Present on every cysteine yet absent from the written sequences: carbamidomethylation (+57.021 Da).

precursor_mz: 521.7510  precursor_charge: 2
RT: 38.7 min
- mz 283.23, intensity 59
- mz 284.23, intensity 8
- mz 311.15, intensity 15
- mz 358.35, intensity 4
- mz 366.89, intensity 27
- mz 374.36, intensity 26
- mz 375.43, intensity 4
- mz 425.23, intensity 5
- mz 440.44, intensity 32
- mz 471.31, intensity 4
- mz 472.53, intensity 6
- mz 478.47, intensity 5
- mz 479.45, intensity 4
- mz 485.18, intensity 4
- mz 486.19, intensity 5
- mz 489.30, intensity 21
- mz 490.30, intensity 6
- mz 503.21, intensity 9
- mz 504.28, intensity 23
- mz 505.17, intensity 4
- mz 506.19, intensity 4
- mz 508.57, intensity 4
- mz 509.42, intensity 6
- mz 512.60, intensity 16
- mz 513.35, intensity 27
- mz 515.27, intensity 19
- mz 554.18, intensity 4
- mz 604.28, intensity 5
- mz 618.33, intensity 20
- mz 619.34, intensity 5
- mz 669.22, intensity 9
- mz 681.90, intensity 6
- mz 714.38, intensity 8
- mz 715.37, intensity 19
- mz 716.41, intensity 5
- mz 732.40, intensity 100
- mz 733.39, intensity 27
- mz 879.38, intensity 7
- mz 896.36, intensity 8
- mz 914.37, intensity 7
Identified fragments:
374.36: y3
489.30: y4
618.33: y5
732.40: y6
366.89: y6++
440.44: y7++
311.15: b2
425.23: b3
554.18: b4
669.22: b5
896.36: b7
471.31: y4-H2O
714.38: y6-H2O
715.37: y6-NH3
283.23: a2
512.60: parent-H2O++
375.43: y3 isotope
490.30: y4 isotope
619.34: y5 isotope
716.41: y6-NH3 isotope
733.39: y6 isotope
Best hit: YFNEDARK
Reliability: 99%
Elemental formula: C46H67N13O15
Error: -0.5 ppm
Cleavages seen: 6 of 7
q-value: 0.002
Protein: Chaperonin GroEL (groEL, P0C923)
Measured neutral mass: 1041.487 Da
Termini: one end was not made by the enzyme

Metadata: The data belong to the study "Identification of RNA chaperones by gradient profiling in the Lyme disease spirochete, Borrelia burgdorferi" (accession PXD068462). organism=Borreliella burgdorferi. Recorded for this sample: run type: fraction series; strain: B31-5A4; material: cell lysate; medium: BSK-II medium; extract: glycerol gradient 10-40% fraction; fraction: fraction 7. Proteolysis: trypsin. The mass spectrometer used was LTQ Orbitrap Velos, with CID as the fragmentation method. Fragment m/z values are accurate only to about 0.5.